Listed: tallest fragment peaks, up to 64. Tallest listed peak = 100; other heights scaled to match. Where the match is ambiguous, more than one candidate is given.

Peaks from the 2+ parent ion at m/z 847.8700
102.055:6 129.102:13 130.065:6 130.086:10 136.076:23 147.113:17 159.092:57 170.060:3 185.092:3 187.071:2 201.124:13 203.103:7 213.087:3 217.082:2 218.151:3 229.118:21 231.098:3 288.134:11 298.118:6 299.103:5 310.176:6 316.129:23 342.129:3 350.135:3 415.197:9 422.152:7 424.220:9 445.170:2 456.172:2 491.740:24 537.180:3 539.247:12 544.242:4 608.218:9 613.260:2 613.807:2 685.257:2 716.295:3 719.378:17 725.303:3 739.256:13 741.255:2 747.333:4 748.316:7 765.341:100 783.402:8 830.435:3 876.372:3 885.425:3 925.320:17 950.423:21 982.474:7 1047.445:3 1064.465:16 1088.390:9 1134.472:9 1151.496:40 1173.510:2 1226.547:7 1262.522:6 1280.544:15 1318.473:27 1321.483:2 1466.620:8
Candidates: {"VEWESNGQPEN[Deamidated]NYK": "95%"}
Mods: deamidation on N11 | Monoisotopic mass: 1693.7220 Da | Share of listed intensity explained: 70% | Backbone bonds with an ion: 10 of 13 | Neutral mass: 1693.725 Da | Residues the ladder does not order: V1-E2, G7-Q8, P9-E10
Ions assigned: y1 +K at 147.113 | y2 +Y at 310.176 | y3 +N at 424.220 | y4 +N[Deamidated] at 539.247 | y6 +PE at 765.341 | y8 +GQ at 950.423 | y9 +N at 1064.465 | y10 +S at 1151.496 | y11 +E at 1280.544 | y12 +W at 1466.620 | b2 +VE at 229.118 | b3 +W at 415.197 | b4 +E at 544.242 | y1-H2O at 129.102 | y1-NH3 at 130.086 | y6-H2O at 747.333 | y6-NH3 at 748.316 | y7-NH3 at 876.372 | y9-NH3 at 1047.445 | y10-NH3 at 1134.472 | y11-H2O at 1262.522 | y12-NH3++ at 725.303 | b5-H2O at 613.260 | a2 at 201.124 | int(ES) at 217.082 | int(EW-CO) at 288.134 | int(EW-H2O) at 298.118 | int(EW) at 316.129 | int(PEN[Deamidated]) at 342.129 | int(EWE) at 445.170 | int(PEN[Deamidated]N) at 456.172 | imm(E) at 102.055 | imm(Y) at 136.076 | imm(W) at 159.092

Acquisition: Sample source (organism): Homo sapiens. Which fragmentation method? HCD.